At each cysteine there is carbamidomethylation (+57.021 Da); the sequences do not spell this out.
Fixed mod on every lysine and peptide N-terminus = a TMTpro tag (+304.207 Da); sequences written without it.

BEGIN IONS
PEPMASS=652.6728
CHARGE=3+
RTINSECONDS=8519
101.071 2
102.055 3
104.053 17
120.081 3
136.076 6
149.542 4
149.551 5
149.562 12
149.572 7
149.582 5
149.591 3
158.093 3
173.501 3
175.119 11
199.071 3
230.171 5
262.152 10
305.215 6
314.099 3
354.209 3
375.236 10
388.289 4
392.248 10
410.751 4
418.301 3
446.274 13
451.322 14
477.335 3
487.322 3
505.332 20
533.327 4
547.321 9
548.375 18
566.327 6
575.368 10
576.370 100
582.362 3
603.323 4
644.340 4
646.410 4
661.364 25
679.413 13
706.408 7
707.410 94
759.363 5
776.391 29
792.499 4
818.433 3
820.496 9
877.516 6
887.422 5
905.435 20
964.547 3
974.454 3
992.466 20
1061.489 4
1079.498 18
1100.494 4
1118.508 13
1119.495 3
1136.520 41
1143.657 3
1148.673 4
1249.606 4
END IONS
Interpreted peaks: immonium E (102.055) | immonium M (104.053) | y1-17 (158.093) | y1 (175.119) | y2 (262.152) | whole tag (305.215) | y3 (375.236) | b1 (392.248) | y4 (446.274) | a2 (477.335) | b2-18 (487.322) | b2 (505.332) | y5 (547.321) | a3 (548.375) | b3 (576.370) | y6-17 (644.340) | y6 (661.364) | a4 (679.413) | b4 (707.410) | y7-17 (759.363) | y7 (776.391) | a5 (792.499) | b5 (820.496) | b6 (877.516) | y8-18 (887.422) | y8 (905.435) | b7 (964.547) | y9-18 (974.454) | y9 (992.466) | y10-18 (1061.489) | y10 (1079.498) | y11-18 (1118.508) | y11-17 (1119.495) | y11 (1136.520) | y12 (1249.606)
First choice: SLAMLGSSEDNTALSR
Posterior probability: 0.99
Molecular formula: C74[13C]7H139N21[15N]2O30S
Theoretical neutral mass: 1954.9954 Da
Precursor mass error: +0.6 ppm
Explained intensity: 80%
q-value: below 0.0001
Protein: Sorting nexin-1 (Snx1, Q9WV80)
Residues: 350-365
Observed mass: 1954.997 Da
Order not fixed by the main ion series: none

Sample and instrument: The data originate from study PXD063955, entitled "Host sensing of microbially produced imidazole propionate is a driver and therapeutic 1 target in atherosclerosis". Taxon: Mus musculus. The protease used was trypsin. Acquired on Orbitrap Fusion with HCD.